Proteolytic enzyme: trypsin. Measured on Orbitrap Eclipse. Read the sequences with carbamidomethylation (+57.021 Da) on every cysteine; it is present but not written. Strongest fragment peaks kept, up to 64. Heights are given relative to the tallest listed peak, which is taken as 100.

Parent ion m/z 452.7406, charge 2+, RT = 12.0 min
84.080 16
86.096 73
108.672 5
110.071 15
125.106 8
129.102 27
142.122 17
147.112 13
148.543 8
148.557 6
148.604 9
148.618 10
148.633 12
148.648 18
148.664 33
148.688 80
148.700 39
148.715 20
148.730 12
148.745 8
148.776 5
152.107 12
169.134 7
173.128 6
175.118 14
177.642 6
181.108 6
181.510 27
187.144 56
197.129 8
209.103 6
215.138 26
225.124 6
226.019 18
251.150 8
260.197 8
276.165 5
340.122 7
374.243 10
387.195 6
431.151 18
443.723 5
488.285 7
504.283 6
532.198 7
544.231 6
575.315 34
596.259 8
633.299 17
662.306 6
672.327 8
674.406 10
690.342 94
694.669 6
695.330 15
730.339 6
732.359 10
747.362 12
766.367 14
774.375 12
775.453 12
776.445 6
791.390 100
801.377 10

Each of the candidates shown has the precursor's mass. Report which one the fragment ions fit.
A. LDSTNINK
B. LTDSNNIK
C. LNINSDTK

B = LTDSNNIK. Matched b and y fragment ions: 4 for A, 8 for B and 2 for C.

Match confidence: very high
Identified fragments: 84.080 [imm. K-17] | 86.096 [imm. L/I] | 129.102 [y1-18] | 147.112 [y1] | 187.144 [a2] | 197.129 [b2-18] | 215.138 [b2] | 260.197 [y2] | 374.243 [y3] | 387.195 [y7-18^2+] | 431.151 [int(DSNN)] | 488.285 [y4] | 575.315 [y5] | 672.327 [y6-18] | 690.342 [y6] | 791.390 [y7]